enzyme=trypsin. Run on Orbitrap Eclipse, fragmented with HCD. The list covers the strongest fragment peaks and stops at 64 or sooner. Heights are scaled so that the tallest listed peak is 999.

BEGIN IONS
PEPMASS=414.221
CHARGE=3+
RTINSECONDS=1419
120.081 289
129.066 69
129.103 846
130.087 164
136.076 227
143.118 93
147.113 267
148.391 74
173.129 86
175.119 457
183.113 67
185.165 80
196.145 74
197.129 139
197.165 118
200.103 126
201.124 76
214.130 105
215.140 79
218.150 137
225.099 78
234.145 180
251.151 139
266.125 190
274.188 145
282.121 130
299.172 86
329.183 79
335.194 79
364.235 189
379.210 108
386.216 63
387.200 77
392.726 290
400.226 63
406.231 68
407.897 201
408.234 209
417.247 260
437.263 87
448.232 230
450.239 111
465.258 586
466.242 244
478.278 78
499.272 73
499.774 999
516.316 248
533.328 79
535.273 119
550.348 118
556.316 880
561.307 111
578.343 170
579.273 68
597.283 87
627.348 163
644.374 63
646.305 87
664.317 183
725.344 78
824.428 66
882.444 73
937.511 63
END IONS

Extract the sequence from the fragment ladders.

With m/z 414.221 and charge 3+, the precursor has a neutral mass of 1239.641 Da.

y ladder (C-terminus first), start = water + proton (19.018):
y1 147.113: +128.095 = K
y2 218.150: +71.037 = A
y4 417.247: +199.097 = possibly A + Q (order not shown)
y5 516.316: +99.069 = V
y6 644.374: +128.058 = Q
What remains between the final y ion and the whole peptide (MH+)? 596.27 = a gap of unknown composition

Beginning at a proton (1.007), read the b ions from the N-terminus:
b2 266.125: +265.118 = possibly H + Q (order not shown)
b3 379.210: +113.085 = L/I
b4 466.242: +87.032 = S
b5 597.283: +131.041 = M
b6 725.344: +128.061 = Q

Partial sequence: <gap 265.118>LSMQV<gap 199.097>AK. L stands for leucine or isoleucine, which have the same mass.

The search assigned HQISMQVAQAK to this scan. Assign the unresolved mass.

Gap 265.118 -> HQ (265.117)
Gap 199.097 -> AQ (199.096)
Peptide mass: 1239.639 Da (calculated).

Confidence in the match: 0.99
Peak labels: 129.103 -> y1-H2O, 130.087 -> y1-NH3, 147.113 -> y1, 201.124 -> y2-NH3, 218.150 -> y2, 266.125 -> b2, 299.172 -> int(QVA), 329.183 -> y3-NH3, 379.210 -> b3, 417.247 -> y4, 448.232 -> b8(2+), 466.242 -> b4, 516.316 -> y5, 579.273 -> b5-H2O, 597.283 -> b5, 627.348 -> y6-NH3, 644.374 -> y6, 725.344 -> b6